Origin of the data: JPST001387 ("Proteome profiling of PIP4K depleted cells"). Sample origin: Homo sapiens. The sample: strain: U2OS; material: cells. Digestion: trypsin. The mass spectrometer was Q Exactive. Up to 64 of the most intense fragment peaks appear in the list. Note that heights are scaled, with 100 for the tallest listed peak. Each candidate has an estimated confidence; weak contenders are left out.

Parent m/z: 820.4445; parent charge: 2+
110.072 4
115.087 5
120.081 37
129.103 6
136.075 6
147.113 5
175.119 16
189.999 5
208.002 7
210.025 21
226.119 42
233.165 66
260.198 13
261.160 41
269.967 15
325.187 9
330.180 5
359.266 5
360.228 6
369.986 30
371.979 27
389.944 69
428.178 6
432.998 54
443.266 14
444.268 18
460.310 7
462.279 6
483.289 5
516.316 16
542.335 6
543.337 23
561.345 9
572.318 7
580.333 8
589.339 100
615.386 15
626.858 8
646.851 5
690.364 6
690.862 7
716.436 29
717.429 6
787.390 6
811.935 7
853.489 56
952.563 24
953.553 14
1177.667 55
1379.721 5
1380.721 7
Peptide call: FLSDPQVHTVLVER (prob. 99%)
Chemical formula: C74H118N20O22
Monoisotopic mass: 1638.8730 Da
Precursor error: +0.9 ppm
Share of listed intensity explained: 59%
Protein match: Cytoplasmic dynein 1 heavy chain 1 (DYNC1H1, Q14204)
Protein positions: 68-81
Organism: Homo sapiens
Precursor neutral mass: 1638.874 Da
Marked peaks: imm(H) at 110.07, imm(F) at 120.08, y1 at 175.12, int. PQ at 226.12, a2 at 233.17, b2 at 261.16, int. PQV at 325.19, b3-H2O at 330.18, int. SDPQ at 428.18, y4 at 516.32, y10-H2O^2 at 580.33, y10^2 at 589.34, y5 at 615.39, y11^2 at 646.85, y12^2 at 690.36, y12^2+i at 690.86, y6 at 716.44, b7 at 787.39, precursor-NH3^2 at 811.94, y7 at 853.49, y8 at 952.56, y10 at 1177.67, y12 at 1379.72, y12+i at 1380.72